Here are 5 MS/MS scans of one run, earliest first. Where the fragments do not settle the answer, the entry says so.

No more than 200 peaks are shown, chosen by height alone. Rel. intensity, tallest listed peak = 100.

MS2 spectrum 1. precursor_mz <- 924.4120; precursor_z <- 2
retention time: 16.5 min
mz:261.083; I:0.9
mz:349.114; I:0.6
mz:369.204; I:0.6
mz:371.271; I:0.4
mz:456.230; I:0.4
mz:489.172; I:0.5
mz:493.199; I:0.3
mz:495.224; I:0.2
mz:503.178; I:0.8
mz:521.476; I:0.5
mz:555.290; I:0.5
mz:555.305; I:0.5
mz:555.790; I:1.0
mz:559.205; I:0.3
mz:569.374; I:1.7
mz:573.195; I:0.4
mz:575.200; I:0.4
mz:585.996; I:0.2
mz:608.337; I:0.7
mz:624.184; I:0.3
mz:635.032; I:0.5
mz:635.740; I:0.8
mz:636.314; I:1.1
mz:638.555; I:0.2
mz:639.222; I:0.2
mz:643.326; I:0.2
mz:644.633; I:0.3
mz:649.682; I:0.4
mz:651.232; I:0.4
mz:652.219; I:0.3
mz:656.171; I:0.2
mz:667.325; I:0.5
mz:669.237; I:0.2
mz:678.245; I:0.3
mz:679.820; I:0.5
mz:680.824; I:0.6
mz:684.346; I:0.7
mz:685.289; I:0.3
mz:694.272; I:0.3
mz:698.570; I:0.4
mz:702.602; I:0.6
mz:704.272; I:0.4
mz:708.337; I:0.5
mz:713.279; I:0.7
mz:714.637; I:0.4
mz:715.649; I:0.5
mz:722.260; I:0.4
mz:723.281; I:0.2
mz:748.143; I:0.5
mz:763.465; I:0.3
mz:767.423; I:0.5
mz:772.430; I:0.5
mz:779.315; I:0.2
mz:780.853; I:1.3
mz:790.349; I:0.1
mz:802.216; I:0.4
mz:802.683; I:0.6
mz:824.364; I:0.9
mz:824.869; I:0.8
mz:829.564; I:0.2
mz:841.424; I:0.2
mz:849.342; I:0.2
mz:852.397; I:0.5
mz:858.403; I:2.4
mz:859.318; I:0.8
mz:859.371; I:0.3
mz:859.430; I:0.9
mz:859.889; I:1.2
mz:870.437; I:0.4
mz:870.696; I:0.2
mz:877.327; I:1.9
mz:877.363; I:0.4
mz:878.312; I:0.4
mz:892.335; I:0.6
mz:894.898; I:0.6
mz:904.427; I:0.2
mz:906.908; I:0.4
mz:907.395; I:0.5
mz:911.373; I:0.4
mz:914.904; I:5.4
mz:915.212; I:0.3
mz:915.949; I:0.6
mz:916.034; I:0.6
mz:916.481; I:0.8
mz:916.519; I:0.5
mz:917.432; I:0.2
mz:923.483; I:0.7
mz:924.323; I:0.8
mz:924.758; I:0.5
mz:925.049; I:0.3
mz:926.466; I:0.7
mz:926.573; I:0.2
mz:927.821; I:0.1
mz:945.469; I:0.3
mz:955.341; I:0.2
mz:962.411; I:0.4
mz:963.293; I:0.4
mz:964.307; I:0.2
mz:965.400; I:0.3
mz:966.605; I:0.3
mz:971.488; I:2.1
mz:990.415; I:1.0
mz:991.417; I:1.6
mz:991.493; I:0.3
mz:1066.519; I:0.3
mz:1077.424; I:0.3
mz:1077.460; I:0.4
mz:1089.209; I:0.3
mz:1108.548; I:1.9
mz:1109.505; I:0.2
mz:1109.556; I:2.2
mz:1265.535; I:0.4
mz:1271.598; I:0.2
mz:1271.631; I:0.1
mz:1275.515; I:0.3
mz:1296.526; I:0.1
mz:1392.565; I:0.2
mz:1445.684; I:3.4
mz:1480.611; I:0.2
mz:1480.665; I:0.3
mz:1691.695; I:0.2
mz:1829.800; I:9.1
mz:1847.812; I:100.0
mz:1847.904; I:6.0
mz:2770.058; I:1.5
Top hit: EASDSSYHISSEVSHGR
Estimated confidence: 90%
Modifications: none
Formula: C75H114N24O31
Explained intensity: 66%
Explained peaks:
y3: 369.204
y4: 456.230
y5: 555.305
b6-H2O: 559.205
y11^2+: 636.314
y12^2+: 679.820
y6: 684.346
b7-H2O: 722.260
y14^2+: 780.853
y15^2+: 824.364
y15^2+ iso1: 824.869
y8: 858.403
b8-H2O: 859.318
y16^2+: 859.889
b8: 877.327
y9: 971.488
b9: 990.415
y10: 1108.548
y10 iso1: 1109.556
y11: 1271.598
b12-H2O: 1275.515
y13: 1445.684
precursor: 1847.812

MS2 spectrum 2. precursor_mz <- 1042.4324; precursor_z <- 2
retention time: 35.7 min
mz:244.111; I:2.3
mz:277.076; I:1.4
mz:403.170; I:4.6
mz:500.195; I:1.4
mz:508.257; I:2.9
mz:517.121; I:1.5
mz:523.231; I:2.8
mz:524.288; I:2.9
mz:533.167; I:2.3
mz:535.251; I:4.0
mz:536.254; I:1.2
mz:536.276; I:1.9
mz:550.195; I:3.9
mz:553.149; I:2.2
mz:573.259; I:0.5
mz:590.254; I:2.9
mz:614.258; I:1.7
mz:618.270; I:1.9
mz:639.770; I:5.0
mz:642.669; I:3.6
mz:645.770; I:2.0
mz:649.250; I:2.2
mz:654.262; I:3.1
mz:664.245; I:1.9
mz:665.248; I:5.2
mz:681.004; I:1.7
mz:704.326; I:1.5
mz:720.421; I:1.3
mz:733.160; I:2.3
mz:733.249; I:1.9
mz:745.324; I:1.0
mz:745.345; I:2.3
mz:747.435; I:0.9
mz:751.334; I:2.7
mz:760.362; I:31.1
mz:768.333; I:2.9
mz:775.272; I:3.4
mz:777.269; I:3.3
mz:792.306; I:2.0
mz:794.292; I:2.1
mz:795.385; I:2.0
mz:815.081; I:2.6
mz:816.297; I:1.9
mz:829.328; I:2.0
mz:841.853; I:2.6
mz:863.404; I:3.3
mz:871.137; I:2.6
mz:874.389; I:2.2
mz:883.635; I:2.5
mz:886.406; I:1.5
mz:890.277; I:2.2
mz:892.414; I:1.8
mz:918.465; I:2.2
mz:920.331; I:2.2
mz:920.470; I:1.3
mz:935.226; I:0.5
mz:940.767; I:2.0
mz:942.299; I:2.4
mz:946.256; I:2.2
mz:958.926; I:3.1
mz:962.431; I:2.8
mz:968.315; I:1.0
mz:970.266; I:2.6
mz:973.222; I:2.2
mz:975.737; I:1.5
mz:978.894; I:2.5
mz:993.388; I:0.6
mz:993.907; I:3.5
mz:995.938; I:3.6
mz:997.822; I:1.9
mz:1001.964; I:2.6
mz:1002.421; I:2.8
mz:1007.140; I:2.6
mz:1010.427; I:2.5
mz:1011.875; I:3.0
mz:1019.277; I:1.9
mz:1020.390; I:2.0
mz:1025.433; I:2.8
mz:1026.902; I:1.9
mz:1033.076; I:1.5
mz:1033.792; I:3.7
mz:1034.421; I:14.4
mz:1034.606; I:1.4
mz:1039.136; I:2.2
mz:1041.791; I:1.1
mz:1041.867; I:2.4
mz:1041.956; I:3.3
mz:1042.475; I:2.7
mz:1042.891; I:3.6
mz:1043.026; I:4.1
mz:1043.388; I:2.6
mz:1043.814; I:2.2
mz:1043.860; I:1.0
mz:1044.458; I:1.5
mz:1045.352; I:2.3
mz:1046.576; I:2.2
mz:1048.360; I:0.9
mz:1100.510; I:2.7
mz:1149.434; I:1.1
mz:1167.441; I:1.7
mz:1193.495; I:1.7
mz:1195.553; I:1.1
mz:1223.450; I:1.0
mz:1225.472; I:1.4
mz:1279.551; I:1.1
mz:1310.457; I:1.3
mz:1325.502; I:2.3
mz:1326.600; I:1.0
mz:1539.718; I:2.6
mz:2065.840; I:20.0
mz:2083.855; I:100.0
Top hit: C(+57.02)IEM(+15.99)NQVC(+57.02)DGTPQC(+57.02)LDK
Estimated confidence: 90%
Modifications: carbamidomethylation on C1, oxidation on M4, carbamidomethylation on C8 and carbamidomethylation on C14
Formula: C81H134N24O32S4
Explained intensity: 39%
Explained peaks:
b3: 403.170
y4: 535.251
y4 iso1: 536.254
b4: 550.195
b5: 664.245
y6: 760.362
b6-NH3: 775.272
b6: 792.306
y16^2+: 962.431
precursor-CH4SO^2+: 1010.427
y10: 1193.495
b10: 1223.450
precursor: 2083.855

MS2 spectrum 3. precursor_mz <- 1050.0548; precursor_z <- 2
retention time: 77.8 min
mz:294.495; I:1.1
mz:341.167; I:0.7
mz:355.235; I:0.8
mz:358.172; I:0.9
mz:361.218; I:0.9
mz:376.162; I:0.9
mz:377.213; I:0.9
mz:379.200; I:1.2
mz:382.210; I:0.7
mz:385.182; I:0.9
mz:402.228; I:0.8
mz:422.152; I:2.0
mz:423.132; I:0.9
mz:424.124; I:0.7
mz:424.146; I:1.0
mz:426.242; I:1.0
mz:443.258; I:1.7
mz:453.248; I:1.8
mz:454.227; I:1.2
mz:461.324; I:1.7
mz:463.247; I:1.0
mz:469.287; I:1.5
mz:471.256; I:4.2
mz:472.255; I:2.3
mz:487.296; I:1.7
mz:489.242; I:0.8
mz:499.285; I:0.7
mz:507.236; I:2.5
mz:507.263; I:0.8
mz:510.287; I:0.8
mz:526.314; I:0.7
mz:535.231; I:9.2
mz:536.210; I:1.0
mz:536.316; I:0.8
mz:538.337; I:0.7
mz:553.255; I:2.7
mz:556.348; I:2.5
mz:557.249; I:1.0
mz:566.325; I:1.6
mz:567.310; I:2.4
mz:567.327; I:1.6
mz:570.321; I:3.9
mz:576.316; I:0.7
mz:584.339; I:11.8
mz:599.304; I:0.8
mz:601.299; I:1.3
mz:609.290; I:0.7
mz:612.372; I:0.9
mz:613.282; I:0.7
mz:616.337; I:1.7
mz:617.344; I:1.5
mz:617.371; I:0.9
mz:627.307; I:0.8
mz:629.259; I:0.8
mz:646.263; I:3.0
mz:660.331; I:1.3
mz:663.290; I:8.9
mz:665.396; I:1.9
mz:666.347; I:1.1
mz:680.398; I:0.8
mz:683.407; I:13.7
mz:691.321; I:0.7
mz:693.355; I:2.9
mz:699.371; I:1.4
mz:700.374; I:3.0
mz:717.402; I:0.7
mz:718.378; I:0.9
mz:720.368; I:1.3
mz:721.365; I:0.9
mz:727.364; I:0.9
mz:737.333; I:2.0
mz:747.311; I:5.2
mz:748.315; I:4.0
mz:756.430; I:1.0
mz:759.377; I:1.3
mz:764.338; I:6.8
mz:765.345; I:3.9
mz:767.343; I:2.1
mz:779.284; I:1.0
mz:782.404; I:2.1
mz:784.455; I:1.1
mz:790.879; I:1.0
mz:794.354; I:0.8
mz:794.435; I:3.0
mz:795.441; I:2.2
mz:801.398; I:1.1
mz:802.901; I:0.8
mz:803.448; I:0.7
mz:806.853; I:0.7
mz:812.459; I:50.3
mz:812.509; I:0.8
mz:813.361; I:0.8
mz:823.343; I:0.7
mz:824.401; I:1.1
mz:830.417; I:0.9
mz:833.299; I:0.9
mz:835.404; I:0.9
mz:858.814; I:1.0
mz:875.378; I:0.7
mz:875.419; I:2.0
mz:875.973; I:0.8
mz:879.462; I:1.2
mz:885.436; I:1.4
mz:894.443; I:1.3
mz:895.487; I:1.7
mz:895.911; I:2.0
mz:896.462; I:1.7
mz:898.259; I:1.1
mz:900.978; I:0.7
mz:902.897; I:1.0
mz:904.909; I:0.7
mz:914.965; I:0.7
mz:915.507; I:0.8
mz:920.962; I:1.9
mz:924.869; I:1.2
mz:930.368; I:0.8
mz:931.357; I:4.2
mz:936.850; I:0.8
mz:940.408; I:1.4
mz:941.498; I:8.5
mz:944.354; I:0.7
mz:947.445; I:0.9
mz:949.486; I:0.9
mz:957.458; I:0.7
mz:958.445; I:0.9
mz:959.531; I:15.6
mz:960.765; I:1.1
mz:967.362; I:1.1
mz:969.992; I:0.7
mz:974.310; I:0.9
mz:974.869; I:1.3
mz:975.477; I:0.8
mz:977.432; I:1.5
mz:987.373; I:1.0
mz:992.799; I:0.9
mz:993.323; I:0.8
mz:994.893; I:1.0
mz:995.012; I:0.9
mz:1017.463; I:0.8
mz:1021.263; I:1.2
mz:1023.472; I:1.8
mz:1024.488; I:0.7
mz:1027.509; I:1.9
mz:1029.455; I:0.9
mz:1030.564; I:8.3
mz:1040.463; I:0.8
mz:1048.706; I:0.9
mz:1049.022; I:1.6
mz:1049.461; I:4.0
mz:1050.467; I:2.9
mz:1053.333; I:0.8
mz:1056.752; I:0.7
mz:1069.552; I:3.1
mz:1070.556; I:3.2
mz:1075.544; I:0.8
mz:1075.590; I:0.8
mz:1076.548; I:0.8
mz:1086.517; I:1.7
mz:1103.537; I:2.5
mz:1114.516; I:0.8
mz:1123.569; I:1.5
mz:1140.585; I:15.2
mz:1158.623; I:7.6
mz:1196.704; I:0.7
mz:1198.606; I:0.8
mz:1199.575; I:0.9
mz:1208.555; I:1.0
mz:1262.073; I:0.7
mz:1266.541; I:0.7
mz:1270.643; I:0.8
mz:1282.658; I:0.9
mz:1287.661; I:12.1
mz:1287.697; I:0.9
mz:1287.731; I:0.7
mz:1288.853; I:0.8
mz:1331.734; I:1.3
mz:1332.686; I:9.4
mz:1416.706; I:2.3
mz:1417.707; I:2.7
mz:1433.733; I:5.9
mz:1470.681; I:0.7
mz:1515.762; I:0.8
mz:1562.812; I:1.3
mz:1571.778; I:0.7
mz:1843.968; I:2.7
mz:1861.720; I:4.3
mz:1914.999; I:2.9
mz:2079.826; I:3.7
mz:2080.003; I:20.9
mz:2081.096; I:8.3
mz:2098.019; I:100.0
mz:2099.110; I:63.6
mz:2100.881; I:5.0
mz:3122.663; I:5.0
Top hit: AIASQIVEEQAFPVEQLAR
Estimated confidence: 99%
Modifications: none
Formula: C93H151N25O30
Explained intensity: 41%
Explained peaks:
a5: 443.258
b5-H2O: 453.248
b5-NH3: 454.227
y4-H2O: 469.287
b5: 471.256
b5 iso1: 472.255
y4: 487.296
a6: 556.348
b6-H2O: 566.325
b6-NH3: 567.310
b6: 584.339
y5-NH3: 599.304
y5: 616.337
b7-H2O: 665.396
b7: 683.407
a8: 784.455
b8-H2O: 794.435
b8-H2O iso1: 795.441
b8: 812.459
b9: 941.498
y17-NH3^2+: 949.486
y8: 959.531
y9: 1030.564
b10: 1069.552
b10 iso1: 1070.556
b11-NH3: 1123.569
b11: 1140.585
y10: 1158.623
b12-NH3: 1270.643
b12: 1287.661
y12: 1416.706
y12 iso1: 1417.707
y13: 1515.762
y16: 1843.968
y17: 1914.999
precursor: 2099.110

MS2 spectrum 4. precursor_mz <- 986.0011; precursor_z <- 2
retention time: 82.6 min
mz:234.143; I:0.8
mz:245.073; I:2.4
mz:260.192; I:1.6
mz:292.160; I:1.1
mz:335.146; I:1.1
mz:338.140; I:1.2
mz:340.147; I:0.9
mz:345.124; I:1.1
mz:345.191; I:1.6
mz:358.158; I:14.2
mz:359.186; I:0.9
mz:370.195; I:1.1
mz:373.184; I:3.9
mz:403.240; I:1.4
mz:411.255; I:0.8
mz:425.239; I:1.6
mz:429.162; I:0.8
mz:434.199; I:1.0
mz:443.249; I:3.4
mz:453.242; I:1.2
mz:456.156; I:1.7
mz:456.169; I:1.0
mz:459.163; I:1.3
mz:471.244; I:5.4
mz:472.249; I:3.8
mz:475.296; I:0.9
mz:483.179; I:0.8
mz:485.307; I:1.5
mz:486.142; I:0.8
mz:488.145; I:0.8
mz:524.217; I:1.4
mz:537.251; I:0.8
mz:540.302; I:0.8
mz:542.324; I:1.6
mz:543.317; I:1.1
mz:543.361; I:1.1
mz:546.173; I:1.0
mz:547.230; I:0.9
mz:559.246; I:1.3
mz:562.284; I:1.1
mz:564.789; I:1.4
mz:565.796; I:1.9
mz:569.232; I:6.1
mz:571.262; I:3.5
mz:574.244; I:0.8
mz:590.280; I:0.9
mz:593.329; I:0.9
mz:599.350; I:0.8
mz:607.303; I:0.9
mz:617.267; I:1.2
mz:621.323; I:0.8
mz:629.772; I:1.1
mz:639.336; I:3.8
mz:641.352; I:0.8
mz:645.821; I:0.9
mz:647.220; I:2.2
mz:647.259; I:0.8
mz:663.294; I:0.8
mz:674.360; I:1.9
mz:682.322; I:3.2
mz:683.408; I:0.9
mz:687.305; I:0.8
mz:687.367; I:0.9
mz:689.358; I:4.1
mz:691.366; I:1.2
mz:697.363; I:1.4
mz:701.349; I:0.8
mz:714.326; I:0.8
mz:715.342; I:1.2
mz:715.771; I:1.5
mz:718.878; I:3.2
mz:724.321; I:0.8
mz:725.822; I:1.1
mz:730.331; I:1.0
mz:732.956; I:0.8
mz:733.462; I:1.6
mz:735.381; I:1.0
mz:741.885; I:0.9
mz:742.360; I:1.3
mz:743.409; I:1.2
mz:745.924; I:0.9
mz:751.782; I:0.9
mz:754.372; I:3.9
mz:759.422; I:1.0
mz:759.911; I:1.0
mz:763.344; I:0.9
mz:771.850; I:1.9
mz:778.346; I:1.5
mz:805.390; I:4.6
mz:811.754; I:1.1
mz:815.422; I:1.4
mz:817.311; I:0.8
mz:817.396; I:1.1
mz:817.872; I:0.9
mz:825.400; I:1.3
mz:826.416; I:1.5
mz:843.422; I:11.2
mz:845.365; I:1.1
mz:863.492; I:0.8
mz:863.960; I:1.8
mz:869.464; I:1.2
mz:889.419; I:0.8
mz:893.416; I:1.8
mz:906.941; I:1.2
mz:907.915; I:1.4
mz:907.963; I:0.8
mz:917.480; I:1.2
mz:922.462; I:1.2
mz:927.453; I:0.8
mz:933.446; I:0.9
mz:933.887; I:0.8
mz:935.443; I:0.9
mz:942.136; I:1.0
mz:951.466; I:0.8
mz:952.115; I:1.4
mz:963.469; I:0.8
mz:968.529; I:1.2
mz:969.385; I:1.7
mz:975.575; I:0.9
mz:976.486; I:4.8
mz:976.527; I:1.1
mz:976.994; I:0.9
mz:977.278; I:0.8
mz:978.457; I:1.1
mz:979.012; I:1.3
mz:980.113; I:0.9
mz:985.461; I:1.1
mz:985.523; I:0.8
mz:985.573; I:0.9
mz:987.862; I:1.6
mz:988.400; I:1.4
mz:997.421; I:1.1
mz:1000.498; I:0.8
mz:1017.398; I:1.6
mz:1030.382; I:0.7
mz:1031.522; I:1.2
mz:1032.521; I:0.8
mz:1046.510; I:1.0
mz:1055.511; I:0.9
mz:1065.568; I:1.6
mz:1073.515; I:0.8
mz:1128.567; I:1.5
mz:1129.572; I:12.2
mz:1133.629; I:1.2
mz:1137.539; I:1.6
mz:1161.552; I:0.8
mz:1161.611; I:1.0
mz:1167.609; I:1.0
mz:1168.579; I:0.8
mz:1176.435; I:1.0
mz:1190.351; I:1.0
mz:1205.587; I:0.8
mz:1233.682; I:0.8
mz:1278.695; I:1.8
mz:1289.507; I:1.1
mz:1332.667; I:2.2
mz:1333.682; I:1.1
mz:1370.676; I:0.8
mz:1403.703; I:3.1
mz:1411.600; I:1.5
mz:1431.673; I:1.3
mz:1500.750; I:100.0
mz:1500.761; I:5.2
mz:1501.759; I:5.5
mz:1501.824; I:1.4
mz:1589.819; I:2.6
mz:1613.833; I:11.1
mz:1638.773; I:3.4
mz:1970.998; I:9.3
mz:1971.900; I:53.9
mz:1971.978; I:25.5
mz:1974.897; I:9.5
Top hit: EDLLPAGFPNIDM(+15.99)GPQLK
Estimated confidence: 99%
Modifications: oxidation on M13
Formula: C88H139N21O28S
Explained intensity: 42%
Explained peaks:
b2: 245.073
y2: 260.192
b3-H2O: 340.147
b3: 358.158
internal PAGF: 373.184
a4: 443.249
b4-H2O: 453.242
b4: 471.244
y4: 485.307
y5: 542.324
y10^2+: 564.789
b6-H2O: 621.323
b6: 639.336
y6: 689.358
y14-H2O^2+: 741.885
y14-NH3^2+: 742.360
b8-H2O: 825.400
b8: 843.422
y16^2+: 863.960
y8: 917.480
b9-H2O: 922.462
y9: 1031.522
y9 iso1: 1032.521
y10: 1128.567
b11: 1167.609
y12: 1332.667
y12 iso1: 1333.682
y13: 1403.703
y14: 1500.750
y14 iso1: 1501.759
y15: 1613.833
precursor: 1970.998

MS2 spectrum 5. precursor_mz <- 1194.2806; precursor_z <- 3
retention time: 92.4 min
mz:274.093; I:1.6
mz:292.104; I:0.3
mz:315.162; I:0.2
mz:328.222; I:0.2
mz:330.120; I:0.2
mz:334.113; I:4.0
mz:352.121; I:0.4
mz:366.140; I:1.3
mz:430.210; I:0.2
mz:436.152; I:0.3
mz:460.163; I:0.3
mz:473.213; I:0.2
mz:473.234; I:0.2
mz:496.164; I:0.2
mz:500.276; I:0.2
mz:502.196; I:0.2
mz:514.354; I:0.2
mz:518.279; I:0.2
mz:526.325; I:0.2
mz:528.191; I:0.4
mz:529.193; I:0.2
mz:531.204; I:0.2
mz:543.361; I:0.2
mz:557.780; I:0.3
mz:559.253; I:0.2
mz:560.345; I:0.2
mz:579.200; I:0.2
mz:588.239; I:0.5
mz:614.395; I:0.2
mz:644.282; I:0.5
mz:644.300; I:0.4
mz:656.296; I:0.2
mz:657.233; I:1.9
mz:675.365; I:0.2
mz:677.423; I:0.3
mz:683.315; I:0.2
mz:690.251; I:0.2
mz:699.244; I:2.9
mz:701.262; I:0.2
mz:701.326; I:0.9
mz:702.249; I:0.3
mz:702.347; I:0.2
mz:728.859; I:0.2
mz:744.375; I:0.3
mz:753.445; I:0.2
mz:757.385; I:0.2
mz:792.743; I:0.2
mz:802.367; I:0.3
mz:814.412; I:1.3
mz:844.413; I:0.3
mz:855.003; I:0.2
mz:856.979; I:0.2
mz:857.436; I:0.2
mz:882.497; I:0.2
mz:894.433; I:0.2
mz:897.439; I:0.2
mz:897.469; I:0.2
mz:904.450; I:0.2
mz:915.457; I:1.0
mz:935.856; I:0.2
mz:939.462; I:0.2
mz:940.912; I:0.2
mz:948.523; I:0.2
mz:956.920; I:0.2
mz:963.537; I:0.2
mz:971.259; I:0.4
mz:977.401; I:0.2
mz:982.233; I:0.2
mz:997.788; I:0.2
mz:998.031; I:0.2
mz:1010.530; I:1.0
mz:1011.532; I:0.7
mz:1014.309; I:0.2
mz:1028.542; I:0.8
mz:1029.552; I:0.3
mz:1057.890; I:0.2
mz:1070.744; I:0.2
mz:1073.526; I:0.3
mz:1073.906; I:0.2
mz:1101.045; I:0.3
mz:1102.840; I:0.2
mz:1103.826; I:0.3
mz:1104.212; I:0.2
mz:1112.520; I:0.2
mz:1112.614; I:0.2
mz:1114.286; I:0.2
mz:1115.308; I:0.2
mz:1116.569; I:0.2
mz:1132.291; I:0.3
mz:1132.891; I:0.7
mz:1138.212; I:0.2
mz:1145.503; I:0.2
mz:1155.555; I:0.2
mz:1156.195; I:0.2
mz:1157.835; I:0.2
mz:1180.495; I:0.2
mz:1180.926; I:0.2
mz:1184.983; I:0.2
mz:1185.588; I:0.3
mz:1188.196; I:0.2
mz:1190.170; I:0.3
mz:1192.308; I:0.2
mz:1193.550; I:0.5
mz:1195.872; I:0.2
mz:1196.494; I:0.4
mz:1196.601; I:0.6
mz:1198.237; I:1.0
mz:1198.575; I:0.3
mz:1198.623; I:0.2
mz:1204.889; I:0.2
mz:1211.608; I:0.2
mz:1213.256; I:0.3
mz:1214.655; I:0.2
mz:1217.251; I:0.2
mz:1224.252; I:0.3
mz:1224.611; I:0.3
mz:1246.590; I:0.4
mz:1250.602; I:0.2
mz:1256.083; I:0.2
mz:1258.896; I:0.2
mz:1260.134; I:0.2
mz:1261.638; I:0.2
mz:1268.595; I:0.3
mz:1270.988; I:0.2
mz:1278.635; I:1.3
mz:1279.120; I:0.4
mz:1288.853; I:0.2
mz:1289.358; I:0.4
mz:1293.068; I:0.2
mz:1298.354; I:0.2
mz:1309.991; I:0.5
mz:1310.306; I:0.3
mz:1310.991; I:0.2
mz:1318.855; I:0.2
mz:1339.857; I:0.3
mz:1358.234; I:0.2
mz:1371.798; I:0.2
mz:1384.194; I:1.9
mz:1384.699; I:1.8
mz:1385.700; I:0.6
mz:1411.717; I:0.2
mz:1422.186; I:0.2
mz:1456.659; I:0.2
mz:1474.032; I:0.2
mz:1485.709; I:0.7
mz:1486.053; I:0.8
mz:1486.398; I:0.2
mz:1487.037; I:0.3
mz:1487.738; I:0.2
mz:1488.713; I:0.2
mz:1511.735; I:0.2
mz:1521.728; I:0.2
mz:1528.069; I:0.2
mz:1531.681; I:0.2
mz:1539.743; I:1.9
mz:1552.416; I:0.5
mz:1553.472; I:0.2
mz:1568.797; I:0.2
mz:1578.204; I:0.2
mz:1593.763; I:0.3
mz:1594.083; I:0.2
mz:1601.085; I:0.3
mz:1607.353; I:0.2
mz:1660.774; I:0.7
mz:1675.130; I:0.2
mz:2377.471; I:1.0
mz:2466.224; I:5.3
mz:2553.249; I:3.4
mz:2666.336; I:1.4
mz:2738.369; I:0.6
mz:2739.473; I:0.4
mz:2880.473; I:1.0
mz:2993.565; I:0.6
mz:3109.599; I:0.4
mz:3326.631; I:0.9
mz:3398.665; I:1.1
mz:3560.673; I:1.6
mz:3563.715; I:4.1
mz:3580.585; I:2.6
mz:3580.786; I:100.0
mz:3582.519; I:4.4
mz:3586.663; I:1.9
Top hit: ALAGC(+57.02)DLLTISPGLLGELSQDHSAVTC(+57.02)SLTPQGAK
Estimated confidence: 60%
Could also be: none of these (prob. 40%)
Explained peaks:
b5: 473.213
y5: 500.276
b6: 588.239
b7-H2O: 683.315
b7: 701.326
y14^2+: 728.859
b8: 814.412
b9-H2O: 897.439
b9: 915.457
b10-H2O: 1010.530
b10-H2O iso1: 1011.532
b10: 1028.542
b10 iso1: 1029.552
y33^3+: 1132.891
y24-H2O^2+: 1224.611
b25^2+: 1260.134
y27^2+: 1384.194
y27^2+ iso1: 1384.699
y24: 2466.224
y25: 2553.249
y26: 2666.336
y28: 2880.473
y29: 2993.565
precursor: 3580.786

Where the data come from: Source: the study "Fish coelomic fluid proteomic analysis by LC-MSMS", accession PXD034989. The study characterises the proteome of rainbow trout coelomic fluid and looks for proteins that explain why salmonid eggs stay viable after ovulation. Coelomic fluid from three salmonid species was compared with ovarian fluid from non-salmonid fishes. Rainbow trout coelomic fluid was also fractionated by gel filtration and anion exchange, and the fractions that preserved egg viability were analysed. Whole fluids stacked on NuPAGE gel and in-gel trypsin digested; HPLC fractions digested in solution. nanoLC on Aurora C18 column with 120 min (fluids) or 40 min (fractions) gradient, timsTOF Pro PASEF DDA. Protease for the digest: trypsin. Run on timsTOF Pro.